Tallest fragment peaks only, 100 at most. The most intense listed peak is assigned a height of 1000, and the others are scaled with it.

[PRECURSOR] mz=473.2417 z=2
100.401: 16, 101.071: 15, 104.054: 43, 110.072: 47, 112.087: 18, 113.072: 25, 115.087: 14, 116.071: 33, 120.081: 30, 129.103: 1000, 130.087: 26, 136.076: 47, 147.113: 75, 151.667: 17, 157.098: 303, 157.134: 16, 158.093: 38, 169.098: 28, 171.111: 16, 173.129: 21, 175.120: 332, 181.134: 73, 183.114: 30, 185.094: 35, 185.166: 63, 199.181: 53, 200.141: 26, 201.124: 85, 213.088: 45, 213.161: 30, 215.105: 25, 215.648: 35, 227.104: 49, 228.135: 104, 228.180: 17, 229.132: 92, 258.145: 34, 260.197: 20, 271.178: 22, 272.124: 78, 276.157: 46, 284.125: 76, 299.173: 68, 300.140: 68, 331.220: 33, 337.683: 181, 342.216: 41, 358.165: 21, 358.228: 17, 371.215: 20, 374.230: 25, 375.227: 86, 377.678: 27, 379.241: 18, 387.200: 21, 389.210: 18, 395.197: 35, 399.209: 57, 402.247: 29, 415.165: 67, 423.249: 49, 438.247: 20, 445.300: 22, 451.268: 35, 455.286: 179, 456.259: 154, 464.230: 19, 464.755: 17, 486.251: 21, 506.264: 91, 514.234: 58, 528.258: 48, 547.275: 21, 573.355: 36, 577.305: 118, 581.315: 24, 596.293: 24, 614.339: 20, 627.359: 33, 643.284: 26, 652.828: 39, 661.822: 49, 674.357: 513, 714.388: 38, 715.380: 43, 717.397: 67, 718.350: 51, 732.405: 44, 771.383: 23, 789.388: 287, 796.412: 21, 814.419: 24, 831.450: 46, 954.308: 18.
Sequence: GVDPAMVEK
P(correct): 99%
Modifications: none; Formula: C40H68N10O14S; Theoretical neutral mass: 944.4637 Da; Source protein: Prephenate dehydratase (SAMN02745219_00385, A0A1M6BC41); Protein positions: 382-390; Residues the ladder does not order: G1-V2
Identified fragments:
m/z 129.10: a2
m/z 674.36: y6
m/z 157.10: b2
m/z 789.39: y7
m/z 337.68: y6++
m/z 577.31: y5
m/z 506.26: y4
m/z 375.23: y3
m/z 272.12: b3
m/z 284.13: DPA internal
m/z 147.11: y1
m/z 300.14: PAM internal
m/z 415.17: DPAM internal
m/z 399.21: PAMV internal
m/z 276.16: y2
m/z 213.09: DP internal
m/z 104.05: immonium M
m/z 185.09: DP-CO internal
m/z 395.20: y7++
m/z 258.15: y2-H2O
m/z 169.10: PA internal
m/z 130.09: y1-NH3
m/z 215.11: VD internal

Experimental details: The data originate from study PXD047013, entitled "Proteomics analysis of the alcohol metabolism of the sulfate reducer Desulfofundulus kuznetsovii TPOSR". Species of origin: Desulfofundulus sp. TPOSR. Sample conditions: strain: TPOSR (DSM 110707); genome: GCF_011393055.1; material: cells; treatment: lactate (20 mM) as electron donor; time: mid-exponential phase. The peptides come from proteins digested with trypsin. Mass spectrometer Orbitrap Exploris 480, fragmentation HCD.